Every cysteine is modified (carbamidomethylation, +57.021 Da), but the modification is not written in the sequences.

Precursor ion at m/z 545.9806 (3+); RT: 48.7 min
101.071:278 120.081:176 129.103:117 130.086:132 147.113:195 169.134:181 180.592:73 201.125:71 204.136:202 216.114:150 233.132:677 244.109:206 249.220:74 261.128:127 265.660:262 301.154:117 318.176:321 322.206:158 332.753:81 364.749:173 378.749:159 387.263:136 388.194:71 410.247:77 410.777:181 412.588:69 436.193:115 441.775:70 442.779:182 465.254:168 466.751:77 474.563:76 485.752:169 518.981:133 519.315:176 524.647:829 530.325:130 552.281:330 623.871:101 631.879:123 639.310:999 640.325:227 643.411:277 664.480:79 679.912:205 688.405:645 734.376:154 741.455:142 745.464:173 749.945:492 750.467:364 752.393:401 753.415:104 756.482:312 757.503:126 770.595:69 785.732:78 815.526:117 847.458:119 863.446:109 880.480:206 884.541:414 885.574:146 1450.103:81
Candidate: M(ox)ILRLLQISSFNGK (very high)
Formula: C73H126N20O20S; Calculated monoisotopic mass: 1634.9178 Da; Explained intensity: 56%; Cleavages seen: 11 of 13; Observed mass: 1634.920 Da
Peak annotations: 101.07 [immonium Q] | 120.08 [immonium F] | 129.10 [y1-H2O] | 130.09 [y1-NH3] | 147.11 [y1] | 201.13 [internal-IS] | 204.14 [y2] | 233.13 [a2] | 261.13 [b2] | 265.66 [b4^2] | 301.15 [y3-NH3] | 318.18 [y3] | 322.21 [b5^2] | 378.75 [b6^2] | 442.78 [b7^2] | 465.25 [y4] | 524.65 [prec-CH4SO^3] | 552.28 [y5] | 639.31 [y6] | 688.41 [y12^2] | 734.38 [y7-H2O] | 752.39 [y7] | 756.48 [b6] | 884.54 [b7]

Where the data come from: The analysed material came from Homo sapiens. Protease used: trypsin. The spectra were recorded with HCD fragmentation.